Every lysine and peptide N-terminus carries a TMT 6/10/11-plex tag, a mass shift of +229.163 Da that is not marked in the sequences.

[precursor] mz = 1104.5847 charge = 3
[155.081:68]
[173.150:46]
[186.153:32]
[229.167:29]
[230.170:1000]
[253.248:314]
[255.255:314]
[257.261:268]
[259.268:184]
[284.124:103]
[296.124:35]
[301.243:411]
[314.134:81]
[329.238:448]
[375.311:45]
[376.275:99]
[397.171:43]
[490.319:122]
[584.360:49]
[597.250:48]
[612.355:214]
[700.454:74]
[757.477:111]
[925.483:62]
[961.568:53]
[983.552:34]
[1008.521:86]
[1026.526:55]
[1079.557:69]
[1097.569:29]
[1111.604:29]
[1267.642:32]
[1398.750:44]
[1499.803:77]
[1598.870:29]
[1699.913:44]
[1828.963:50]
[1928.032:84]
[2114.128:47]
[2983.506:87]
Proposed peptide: no reliable match
Neutral mass: 3310.732 Da

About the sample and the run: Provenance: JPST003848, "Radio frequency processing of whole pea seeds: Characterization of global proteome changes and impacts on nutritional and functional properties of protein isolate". Organism of origin: Lathyrus oleraceus subsp. oleraceus. Recorded for this sample: material: seed protein isolate. The proteins underwent trypsin digestion. Instrument used: Q Exactive.